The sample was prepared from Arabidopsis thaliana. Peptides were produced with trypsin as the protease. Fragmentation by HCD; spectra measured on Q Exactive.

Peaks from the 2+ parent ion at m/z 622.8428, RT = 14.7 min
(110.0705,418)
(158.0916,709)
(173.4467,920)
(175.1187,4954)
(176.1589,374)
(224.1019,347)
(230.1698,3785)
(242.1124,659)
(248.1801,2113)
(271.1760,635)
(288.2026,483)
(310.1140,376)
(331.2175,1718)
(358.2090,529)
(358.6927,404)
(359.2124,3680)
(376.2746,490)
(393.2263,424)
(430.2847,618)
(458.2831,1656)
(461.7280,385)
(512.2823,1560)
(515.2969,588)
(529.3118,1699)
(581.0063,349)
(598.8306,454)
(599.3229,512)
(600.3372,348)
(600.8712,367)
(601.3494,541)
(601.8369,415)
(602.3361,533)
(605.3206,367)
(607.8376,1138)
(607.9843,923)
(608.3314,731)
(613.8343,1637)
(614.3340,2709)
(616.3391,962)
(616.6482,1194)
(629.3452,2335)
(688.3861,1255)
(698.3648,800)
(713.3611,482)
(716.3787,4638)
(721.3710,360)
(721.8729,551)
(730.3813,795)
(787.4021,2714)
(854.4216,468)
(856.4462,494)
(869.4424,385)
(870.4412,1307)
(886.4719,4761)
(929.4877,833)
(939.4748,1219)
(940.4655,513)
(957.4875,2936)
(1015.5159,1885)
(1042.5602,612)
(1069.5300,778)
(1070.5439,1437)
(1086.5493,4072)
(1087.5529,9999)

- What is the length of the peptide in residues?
  Residue count: 10.

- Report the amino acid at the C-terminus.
  Arginine [R].

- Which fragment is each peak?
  {"158.09": "y1-NH3", "175.12": "y1", "224.10": "int(SPG-H2O)", "230.17": "tag ion", "242.11": "int(SPG)", "271.18": "y2-NH3", "288.20": "y2", "331.22": "a1", "358.21": "y3-NH3", "359.21": "b1", "430.28": "a2", "458.28": "b2", "512.28": "y5-NH3", "515.30": "b3", "529.31": "y5", "599.32": "y6-NH3", "601.35": "a4", "613.83": "prec-H2O 2+", "614.33": "prec-NH3 2+", "616.34": "y6", "629.35": "b4", "688.39": "a5", "698.36": "b5-H2O", "713.36": "y7-NH3", "716.38": "b5", "730.38": "y7", "787.40": "y8", "869.44": "y9-NH3", "870.44": "b7", "886.47": "y9", "929.49": "a8", "939.47": "b8-H2O", "940.47": "b8-NH3", "957.49": "b8"}

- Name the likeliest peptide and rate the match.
  * (tmt)-EVGNSPGSIR (99%)